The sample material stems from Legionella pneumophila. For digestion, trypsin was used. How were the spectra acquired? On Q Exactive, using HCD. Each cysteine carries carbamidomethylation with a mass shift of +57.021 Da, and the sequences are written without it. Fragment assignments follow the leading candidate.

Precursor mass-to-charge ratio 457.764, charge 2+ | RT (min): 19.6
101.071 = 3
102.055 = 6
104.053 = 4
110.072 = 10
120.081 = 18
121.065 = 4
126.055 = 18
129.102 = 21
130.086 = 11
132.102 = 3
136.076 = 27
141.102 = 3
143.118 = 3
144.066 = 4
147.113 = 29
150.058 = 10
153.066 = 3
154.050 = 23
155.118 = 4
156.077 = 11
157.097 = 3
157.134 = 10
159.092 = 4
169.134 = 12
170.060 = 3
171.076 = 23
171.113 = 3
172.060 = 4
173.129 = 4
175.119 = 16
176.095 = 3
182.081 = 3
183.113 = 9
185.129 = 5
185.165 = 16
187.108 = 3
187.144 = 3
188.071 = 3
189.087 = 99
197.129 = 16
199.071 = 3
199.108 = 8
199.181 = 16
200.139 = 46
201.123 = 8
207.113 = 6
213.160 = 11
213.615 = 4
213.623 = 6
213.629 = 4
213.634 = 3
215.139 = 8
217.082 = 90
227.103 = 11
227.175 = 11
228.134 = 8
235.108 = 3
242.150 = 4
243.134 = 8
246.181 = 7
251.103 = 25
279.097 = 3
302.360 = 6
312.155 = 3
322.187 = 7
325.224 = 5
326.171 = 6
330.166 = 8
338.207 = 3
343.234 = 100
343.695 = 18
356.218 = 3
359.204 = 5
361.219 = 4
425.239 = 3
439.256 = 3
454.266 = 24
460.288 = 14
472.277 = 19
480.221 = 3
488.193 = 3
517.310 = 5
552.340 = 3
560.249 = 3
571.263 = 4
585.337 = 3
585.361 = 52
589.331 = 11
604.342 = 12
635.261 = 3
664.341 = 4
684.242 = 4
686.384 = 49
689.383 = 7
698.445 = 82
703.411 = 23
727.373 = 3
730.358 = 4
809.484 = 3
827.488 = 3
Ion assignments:
147.113 → y1
246.181 → y2
343.234 → y3
472.277 → y4
585.361 → y5
698.445 → y6
827.488 → y7
217.082 → b2
330.166 → b3
129.102 → y1-H2O
130.086 → y1-NH3
325.224 → y3-H2O
454.266 → y4-H2O
809.484 → y7-H2O
199.071 → b2-H2O
312.155 → b3-H2O
425.239 → b4-H2O
189.087 → a2
169.134 → int. PV-CO
197.129 → int. PV
199.108 → int. EP-CO
199.181 → int. IL-CO
215.139 → int. EI-CO
227.103 → int. EP
227.175 → int. IL
243.134 → int. EI
326.171 → int. EPV
338.207 → int. EIL-H2O
356.218 → int. EIL
439.256 → int. LEPV
102.055 → imm. E
Candidate: SEILEPVK (99%)
Mods: none | Elemental formula: C41H71N9O14 | Calculated mass: 913.5120 Da | Matched intensity: 53% | Order not shown by the fragments: none